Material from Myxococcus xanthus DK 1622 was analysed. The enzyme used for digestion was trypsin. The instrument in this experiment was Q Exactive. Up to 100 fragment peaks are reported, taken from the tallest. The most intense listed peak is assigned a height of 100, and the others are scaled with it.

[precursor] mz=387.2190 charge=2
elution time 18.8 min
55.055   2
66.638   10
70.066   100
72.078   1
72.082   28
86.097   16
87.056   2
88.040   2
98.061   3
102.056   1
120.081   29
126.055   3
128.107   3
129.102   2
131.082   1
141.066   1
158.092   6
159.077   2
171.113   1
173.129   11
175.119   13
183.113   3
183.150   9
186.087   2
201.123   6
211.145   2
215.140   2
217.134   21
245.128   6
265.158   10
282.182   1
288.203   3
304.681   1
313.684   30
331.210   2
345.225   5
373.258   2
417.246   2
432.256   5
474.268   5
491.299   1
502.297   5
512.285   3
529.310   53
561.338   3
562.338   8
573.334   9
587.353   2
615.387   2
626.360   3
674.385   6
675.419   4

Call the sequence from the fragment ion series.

The precursor's neutral mass is 772.423 Da, given m/z 387.2190 and charge 2+.

The y series goes from the C-terminus, and its starting value is water plus a proton (19.018):
y1 175.119: +156.101 = R
y ion 331.210: +156.091 = a gap that could be R, or G + V
y ion 432.256: +101.046 = T
y ion 529.310: +97.054 = P
y ion 626.360: +97.050 = P
Step from the final y ion to the whole peptide (MH+): 147.07 = F

Partial sequence: FPPT[156.091 Da]R.

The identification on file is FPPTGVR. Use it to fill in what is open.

156.091 = GV (calculated 156.090)
Whole peptide: calculated 772.423 Da, measured 772.423.

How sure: 0.99
Explained peaks: 70.066 (immonium P) | 72.082 (immonium V) | 120.081 (immonium F) | 131.082 (int TG-28) | 141.066 (int TG-18) | 158.092 (y1-17) | 159.077 (int TG) | 175.119 (y1) | 217.134 (a2) | 245.128 (b2) | 265.158 (y5^2+) | 304.681 (y6-18^2+) | 313.684 (y6^2+) | 331.210 (y3) | 432.256 (y4) | 512.285 (y5-17) | 529.310 (y5) | 626.360 (y6)